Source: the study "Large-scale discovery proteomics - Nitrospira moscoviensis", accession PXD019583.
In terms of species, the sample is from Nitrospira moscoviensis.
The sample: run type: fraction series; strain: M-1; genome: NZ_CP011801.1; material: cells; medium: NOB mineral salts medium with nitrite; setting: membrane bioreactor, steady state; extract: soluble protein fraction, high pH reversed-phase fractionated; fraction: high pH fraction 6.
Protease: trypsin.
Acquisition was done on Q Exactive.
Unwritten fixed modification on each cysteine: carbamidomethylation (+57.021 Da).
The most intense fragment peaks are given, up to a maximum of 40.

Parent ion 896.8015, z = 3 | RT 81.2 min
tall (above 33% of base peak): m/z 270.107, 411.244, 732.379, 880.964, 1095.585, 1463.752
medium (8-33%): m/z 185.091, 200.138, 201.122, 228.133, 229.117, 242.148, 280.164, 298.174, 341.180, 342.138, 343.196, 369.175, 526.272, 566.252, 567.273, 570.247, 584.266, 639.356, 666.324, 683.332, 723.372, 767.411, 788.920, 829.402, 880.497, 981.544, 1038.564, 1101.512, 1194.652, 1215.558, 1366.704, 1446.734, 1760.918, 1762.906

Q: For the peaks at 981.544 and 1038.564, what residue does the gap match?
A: The gap equals 57.020 and corresponds to glycine (G), which has a residue mass of 57.021.

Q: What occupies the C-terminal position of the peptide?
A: Arginine, symbol R.

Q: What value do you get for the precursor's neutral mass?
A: Evaluating 3 × (m/z − 1.00728) gives 2687.383 Da.

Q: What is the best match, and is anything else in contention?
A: VENGSTIQVPSLPGDVGGTIQLDHVR
Certainty: 99%

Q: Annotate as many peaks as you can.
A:
m/z 411.244: y3 +HVR
m/z 526.272: y4 +D
m/z 639.356: y5 +L
m/z 767.411: y6 +Q
m/z 880.497: y7 +I
m/z 981.544: y8 +T
m/z 1038.564: y9 +G
m/z 1095.585: y10 +G
m/z 1194.652: y11 +V
m/z 1366.704: y13 +GD
m/z 1463.752: y14 +P
m/z 732.379: y14++
m/z 788.920: y15++ +L
m/z 1760.918: y17 +PS
m/z 880.964: y17++
m/z 229.117: b2 +VE
m/z 829.402: b8
m/z 1446.734: y14-NH3
m/z 723.372: y14-H2O++
m/z 570.247: b6-H2O
m/z 683.332: b7-H2O
m/z 201.122: a2
m/z 185.091: internal-PS
m/z 200.138: internal-QV-CO
m/z 228.133: internal-QV
m/z 242.148: internal-IQ
m/z 270.107: internal-PGD
m/z 280.164: internal-PSL-H2O
m/z 298.174: internal-PSL
m/z 343.196: internal-TIQ
m/z 369.175: internal-PGDV
m/z 567.273: internal-PSLPGD